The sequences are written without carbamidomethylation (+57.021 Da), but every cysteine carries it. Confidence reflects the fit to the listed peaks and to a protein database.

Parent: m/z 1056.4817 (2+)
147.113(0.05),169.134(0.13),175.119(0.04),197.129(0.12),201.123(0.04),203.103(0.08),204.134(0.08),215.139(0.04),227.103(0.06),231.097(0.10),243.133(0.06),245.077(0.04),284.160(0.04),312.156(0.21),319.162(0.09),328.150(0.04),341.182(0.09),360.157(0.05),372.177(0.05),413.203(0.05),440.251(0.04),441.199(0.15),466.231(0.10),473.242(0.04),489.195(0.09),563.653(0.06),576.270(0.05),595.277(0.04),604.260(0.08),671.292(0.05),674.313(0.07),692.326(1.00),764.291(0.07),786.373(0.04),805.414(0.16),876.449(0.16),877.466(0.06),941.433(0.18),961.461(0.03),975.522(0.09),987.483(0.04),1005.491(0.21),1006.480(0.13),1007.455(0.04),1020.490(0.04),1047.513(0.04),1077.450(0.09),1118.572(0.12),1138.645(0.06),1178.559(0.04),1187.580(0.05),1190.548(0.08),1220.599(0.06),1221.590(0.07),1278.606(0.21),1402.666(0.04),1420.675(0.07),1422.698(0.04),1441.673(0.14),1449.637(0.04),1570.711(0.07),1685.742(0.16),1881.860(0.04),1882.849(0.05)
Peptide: TEPVDEYCIQ[Deamidated]ALPEFDGK
Match confidence: 99%
Mods: deamidation on Q10
Calculated mass: 2110.9405 Da
Intensity explained: 72%
Protein: Endoplasmin (HSP90B1, P14625)
Location: 569-586
Interpreted peaks:
- y1, 147.113
- int(PV-CO), 169.134
- int(PV), 197.129
- a2, 203.103
- y2, 204.134
- int(IQ[Deamidated]-CO), 215.139
- int(EP), 227.103
- b2, 231.097
- int(IQ[Deamidated]), 243.133
- int(DE), 245.077
- int(PVD), 312.156
- y3, 319.162
- b3, 328.150
- int(EPVD), 441.199
- y4, 466.231
- int(PEFD), 489.195
- y5, 595.277
- int(PVDEY), 604.260
- b6, 671.292
- y6-H2O, 674.313
- y6, 692.326
- int(PVDEYC), 764.291
- y7, 805.414
- y8, 876.449
- y16++, 941.433
- y9-H2O, 987.483
- y9, 1005.491
- y10, 1118.572
- y11, 1278.606
- y12, 1441.673
- y13, 1570.711
- y14, 1685.742
- y16, 1881.860
- y16 13C, 1882.849

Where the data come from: Taxon: Homo sapiens. Recorded for this sample: strain: NB4; material: cells; medium: RPMI-1640; method: label-free nanoLC-MS/MS, Q Exactive, Top10 HCD. The fragmentation method was HCD.